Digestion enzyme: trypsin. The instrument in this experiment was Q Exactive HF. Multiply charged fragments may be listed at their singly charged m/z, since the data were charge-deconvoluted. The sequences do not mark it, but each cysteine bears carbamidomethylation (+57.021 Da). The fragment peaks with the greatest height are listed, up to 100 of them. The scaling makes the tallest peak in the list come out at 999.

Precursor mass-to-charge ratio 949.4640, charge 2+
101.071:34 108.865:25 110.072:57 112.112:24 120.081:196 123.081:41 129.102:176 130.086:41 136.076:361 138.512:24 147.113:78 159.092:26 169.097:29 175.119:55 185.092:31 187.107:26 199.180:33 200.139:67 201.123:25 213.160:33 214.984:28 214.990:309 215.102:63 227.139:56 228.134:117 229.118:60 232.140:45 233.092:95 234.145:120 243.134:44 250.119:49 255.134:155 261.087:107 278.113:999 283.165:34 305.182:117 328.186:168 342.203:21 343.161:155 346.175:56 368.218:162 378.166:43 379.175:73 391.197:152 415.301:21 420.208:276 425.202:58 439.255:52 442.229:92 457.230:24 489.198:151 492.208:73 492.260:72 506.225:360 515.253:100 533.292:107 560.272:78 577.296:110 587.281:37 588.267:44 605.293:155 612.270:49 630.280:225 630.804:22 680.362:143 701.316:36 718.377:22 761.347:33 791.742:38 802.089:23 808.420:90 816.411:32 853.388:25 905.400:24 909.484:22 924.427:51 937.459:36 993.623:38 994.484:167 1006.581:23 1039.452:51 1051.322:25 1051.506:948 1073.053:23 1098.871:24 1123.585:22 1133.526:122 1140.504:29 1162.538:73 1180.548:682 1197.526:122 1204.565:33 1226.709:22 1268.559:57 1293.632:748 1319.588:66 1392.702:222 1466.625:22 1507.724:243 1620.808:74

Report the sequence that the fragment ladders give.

Precursor m/z 949.4640 at 2+ works out to 1896.913 Da neutral mass.

y ladder from the C-terminus, baseline water + proton = 19.018:
y1 147.113: +128.095 = K
y2 234.145: +87.032 = S
y3 305.182: +71.037 = A
y4 420.208: +115.026 = D
y5 533.292: +113.084 = L/I
y6 680.362: +147.070 = F
y7 808.420: +128.058 = Q
y8 937.459: +129.039 = E
y9 994.484: +57.025 = G
y10 1051.506: +57.022 = G
y11 1180.548: +129.042 = E
y12 1293.632: +113.084 = L/I
y13 1392.702: +99.070 = V
y14 1507.724: +115.022 = D
y15 1620.808: +113.084 = L/I
From the final y ion to the whole peptide (MH+): 277.11 = possibly N + Y

Here is the b series, read from the N-terminus and starting from a proton (1.007):
b2 278.113: +277.106 = possibly N + Y
b3 391.197: +113.084 = L/I
b4 506.225: +115.028 = D
b5 605.293: +99.068 = V
b6 718.377: +113.084 = L/I

Reading, N- to C-terminus: [gap 277.106]LDVLEGGEQFLDASK (unresolved stretches are given as masses). Each L may be isoleucine.

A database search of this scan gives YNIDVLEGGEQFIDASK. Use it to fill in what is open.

YN accounts for the 277.106 gap (calc. 277.106).
The peptide's calculated mass is 1896.911 Da.

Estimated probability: 0.99
Marked peaks:
101.071: immonium Q
120.081: immonium F
129.102: y1-H2O
130.086: y1-NH3
136.076: immonium Y
147.113: y1
187.107: int DV-CO
200.139: int NI-CO
201.123: int ID-CO
213.160: int VL
215.102: int DV
228.134: int NI
229.118: int ID
234.145: y2
243.134: int LE
250.119: a2
261.087: b2-NH3
278.113: b2
305.182: y3
328.186: int IDV
342.203: int VLE
343.161: int NID
391.197: b3
420.208: y4
442.229: int NIDV
457.230: int DVLE
489.198: b4-NH3
506.225: b4
533.292: y5
577.296: a5
587.281: b5-H2O
588.267: b5-NH3
605.293: b5
680.362: y6
718.377: b6
808.420: y7
937.459: y8
994.484: y9
1051.506: y10
1162.538: y11-H2O
1180.548: y11
1293.632: y12
1392.702: y13
1507.724: y14
1620.808: y15